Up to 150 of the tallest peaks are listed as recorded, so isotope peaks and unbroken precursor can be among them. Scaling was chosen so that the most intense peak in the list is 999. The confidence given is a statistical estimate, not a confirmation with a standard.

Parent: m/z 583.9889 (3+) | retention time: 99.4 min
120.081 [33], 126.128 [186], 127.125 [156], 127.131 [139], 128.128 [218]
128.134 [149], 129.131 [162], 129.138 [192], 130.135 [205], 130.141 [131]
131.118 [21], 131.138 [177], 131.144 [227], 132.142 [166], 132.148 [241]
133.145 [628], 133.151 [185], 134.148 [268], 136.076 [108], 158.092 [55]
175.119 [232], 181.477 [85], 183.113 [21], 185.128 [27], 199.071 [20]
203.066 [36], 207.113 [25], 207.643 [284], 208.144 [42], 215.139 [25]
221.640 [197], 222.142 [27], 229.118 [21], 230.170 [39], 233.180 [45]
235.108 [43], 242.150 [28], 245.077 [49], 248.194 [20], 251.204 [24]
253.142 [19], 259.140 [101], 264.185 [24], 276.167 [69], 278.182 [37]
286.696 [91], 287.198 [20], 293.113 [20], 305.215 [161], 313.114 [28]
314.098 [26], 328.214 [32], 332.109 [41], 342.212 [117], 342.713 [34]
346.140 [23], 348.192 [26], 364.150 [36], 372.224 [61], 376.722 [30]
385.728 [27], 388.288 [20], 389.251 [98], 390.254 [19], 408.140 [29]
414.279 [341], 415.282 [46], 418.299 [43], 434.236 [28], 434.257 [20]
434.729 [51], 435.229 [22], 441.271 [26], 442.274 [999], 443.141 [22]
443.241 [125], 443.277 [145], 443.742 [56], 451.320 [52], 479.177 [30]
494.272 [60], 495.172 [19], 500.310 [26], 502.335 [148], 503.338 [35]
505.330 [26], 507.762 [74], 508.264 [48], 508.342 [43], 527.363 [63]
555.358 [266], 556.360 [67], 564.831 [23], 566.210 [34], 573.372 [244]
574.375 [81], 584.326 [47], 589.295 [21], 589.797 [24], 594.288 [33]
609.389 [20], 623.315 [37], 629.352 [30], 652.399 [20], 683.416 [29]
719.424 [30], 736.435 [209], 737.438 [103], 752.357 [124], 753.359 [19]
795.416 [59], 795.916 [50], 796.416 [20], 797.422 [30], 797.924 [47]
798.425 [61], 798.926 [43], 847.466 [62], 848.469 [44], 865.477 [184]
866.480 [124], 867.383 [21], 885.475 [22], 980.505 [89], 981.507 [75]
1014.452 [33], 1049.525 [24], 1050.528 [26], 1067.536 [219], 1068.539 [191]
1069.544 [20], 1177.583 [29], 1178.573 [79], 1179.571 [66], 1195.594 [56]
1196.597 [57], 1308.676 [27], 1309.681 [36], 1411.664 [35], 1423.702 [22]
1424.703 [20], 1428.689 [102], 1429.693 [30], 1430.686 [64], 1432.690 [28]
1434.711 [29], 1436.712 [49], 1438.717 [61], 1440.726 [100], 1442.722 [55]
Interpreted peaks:
mz,ion
175.12,y1
276.17,y2
389.25,y3
502.34,y4
573.37,y5
736.44,y6
865.48,y7
980.51,y8
1067.54,y9
1195.59,y10
1308.68,y11
442.27,b1
221.64,b1^2
555.36,b2
278.18,b2^2
683.42,b3
342.21,b3^2
385.73,b4^2
885.48,b5
443.24,b5^2
507.76,b6^2
1177.58,b7
589.30,b7^2
158.09,y1-17
259.14,y2-17
372.22,y3-17
847.47,y7-18
1049.53,y9-18
1178.57,y10-17
376.72,b4-18^2
434.24,b5-18^2
434.73,b5-17^2
414.28,a1
527.36,a2
185.13,int AL
203.07,int SD
207.11,int YA-28
215.14,int LT
235.11,int YA
242.15,int LQ
245.08,int DE
293.11,int EY
314.10,int SDE-18
332.11,int SDE
346.14,int EYA-18
348.19,int YAL
364.15,int EYA
408.14,int DEY
479.18,int DEYA
495.17,int SDEY
136.08,Y immonium
305.22,tag ion
126.13,reporter
127.13,reporter
127.13,reporter
128.13,reporter
128.13,reporter
129.13,reporter
129.14,reporter
130.14,reporter
130.14,reporter
131.14,reporter
131.14,reporter
132.14,reporter
132.15,reporter
133.15,reporter
133.15,reporter
134.15,reporter
222.14,b1^2 M+1
342.71,b3^2 M+1
390.25,y3 M+1
415.28,a1 M+1
435.23,b5-17^2 M+1
443.28,b1 M+1
443.74,b5^2 M+1
503.34,y4 M+1
508.26,b6^2 M+1
556.36,b2 M+1
574.38,y5 M+1
589.80,b7^2 M+1
737.44,y6 M+1
848.47,y7-18 M+1
866.48,y7 M+1
981.51,y8 M+1
1050.53,y9-18 M+1
1068.54,y9 M+1
1069.54,y9 M+2
1179.57,y10-17 M+1
1196.60,y10 M+1
1309.68,y11 M+1
Sequences that fit:
  [+304.2071]-HLQSDEYALLTR, firm, 99%
Chemical formula: C71[13C]7H125N19[15N]2O24
Theoretical neutral mass: 1748.9382 Da
Precursor error: +3.8 ppm
Cleavages seen: 11 of 11
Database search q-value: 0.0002
Organism: Mus musculus
Further peaks fit a co-eluting peptide: [+304.2071]-K[+304.2071]FDEEFTAR, charge 3, m/z 584.33; its peaks: y4 494.27, y5 623.32, y6 752.36, y7 867.38, y8 1014.45

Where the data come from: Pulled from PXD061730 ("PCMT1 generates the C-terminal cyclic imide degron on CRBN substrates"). Species in the dataset: Homo sapiens and Mus musculus. Sample conditions: run type: fraction series; material: hippocampus; tmt channels: wild type and Crbn knockout mice (4 each); fraction: 4. Proteolysis was carried out with trypsin. Measured on Orbitrap Eclipse (HCD).